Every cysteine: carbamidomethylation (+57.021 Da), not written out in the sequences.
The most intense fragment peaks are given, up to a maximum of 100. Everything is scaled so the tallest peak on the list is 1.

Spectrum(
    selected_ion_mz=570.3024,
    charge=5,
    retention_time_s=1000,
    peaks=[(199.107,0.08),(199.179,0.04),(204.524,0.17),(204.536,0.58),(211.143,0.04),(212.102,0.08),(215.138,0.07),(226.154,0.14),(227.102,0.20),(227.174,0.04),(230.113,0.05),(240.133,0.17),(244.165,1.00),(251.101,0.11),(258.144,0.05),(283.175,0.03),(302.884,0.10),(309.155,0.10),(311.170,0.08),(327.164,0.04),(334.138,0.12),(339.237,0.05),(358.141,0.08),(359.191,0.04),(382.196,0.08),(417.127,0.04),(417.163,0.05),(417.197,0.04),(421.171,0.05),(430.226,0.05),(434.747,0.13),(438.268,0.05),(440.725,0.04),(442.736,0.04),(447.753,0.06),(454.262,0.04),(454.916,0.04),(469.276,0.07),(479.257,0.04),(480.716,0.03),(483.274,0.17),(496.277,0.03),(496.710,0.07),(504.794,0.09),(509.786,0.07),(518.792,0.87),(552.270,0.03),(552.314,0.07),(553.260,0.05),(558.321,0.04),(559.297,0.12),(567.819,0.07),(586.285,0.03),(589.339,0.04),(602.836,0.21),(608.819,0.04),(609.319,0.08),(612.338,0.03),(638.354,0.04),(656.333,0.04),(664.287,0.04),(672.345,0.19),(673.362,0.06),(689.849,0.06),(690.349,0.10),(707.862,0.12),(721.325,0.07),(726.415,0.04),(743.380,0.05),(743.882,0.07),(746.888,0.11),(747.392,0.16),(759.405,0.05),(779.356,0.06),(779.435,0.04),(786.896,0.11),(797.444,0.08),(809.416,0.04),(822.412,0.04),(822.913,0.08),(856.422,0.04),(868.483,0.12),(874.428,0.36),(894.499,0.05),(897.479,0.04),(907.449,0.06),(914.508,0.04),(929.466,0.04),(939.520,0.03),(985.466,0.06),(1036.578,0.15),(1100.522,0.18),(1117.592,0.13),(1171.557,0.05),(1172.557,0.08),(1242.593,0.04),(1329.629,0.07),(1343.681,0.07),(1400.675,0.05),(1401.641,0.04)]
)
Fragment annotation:
m/z 244.165: y2
m/z 518.792: b11++
m/z 602.836: b13++
m/z 227.102: int(PE)
m/z 672.345: y12++
m/z 483.274: b10++
m/z 240.133: b2-H2O
m/z 1036.578: b11
m/z 226.154: y2-H2O
m/z 434.747: b9++
m/z 1117.592: y10
m/z 707.862: y13++
m/z 868.483: b9
m/z 559.297: y10++
m/z 334.138: int(AFD)
m/z 786.896: y15++
m/z 199.107: int(PE-CO)
m/z 797.444: b8
m/z 311.170: int(PAAA)
m/z 212.102: int(AAS-H2O)
m/z 743.882: y14++ isotope
m/z 1343.681: y12
m/z 509.786: b11-H2O++
m/z 779.356: y7
m/z 907.449: y8
m/z 673.362: b15-NH3++
m/z 339.237: int(PLK)
m/z 743.380: y14++
m/z 430.226: b4
m/z 421.171: int(DSAF)
m/z 258.144: b2
m/z 230.113: int(AAS)
m/z 327.164: int(PAAS)
m/z 638.354: b14++
m/z 726.415: b7
m/z 211.143: int(PL)
m/z 454.262: int(PLKD)
m/z 454.916: b15+++
m/z 822.412: y16++
m/z 359.191: b3
m/z 558.321: b5
m/z 479.257: int(PAAAPA)
m/z 779.435: b8-H2O
Shortlist:
1. KETAKPAAAPAPAASAAPEPLKDSAFDPK (confidence 0.99)
Calculated mass: 2846.4814 Da | Mass error: -2.0 ppm | Intensity explained: 55% | Cleavages seen: 18 of 28 | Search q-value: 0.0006 | From protein: Myosin, light polypeptide 4 (Myl4, D6RFU4) | Stretches of unproven order: K1-E2, P6-A7, P12-A13, P18-E19, P20-L21, D23-D27, P28-K29

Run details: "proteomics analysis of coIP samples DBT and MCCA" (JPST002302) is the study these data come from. The specimen is from Mus musculus. Digestion enzyme: trypsin. Precursors were fragmented using HCD; instrument: Q Exactive.